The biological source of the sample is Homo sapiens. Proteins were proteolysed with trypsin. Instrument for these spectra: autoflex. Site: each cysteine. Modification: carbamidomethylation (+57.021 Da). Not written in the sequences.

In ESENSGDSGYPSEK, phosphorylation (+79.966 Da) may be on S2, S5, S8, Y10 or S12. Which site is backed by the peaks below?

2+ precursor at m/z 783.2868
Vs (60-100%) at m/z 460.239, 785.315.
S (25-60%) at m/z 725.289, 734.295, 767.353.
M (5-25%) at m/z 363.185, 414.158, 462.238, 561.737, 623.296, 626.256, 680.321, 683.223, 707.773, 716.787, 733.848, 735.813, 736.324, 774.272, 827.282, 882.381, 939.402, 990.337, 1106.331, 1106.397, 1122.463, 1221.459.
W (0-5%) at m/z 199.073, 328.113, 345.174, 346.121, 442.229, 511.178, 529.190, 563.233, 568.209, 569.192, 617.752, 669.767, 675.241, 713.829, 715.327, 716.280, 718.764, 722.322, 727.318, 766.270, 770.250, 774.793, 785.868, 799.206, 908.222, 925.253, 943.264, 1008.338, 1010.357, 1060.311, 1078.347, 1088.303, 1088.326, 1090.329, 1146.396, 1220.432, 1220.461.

Localization to S5 is in line with b3 at 346.121, y10 at 1106.397 and y11 at 1220.432; localization to S2 is not. The fragment evidence, y7 at 767.353, y8 at 882.381 and y9 at 939.402, agrees with S5 but not with S8. Localization to S5 is in line with y6 at 680.321, y7 at 767.353 and y9 at 939.402; localization to Y10 is not. The modification is located at S5, i.e. ESENS[Phospho]GDSGYPSEK.

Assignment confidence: 99%
What each peak is:
460.24: y4
734.30: prec-H3PO4^2+
767.35: y7
939.40: y9
680.32: y6
1106.40: y10
774.27: prec-H2O^2+
1106.33: b10
363.19: y3
623.30: y5
561.74: y11-H3PO4^2+
882.38: y8
1122.46: y11-H3PO4
626.26: y12-H3PO4^2+
718.76: y13^2+
442.23: y4-H2O
1008.34: b10-H3PO4
925.25: b9-H2O
328.11: b3-H2O
1220.43: y11
1088.33: b10-H2O
529.19: b5-H3PO4
199.07: b2-H2O
799.21: b7
345.17: y3-H2O
943.26: b9
346.12: b3
669.77: y13-H3PO4^2+
675.24: y12^2+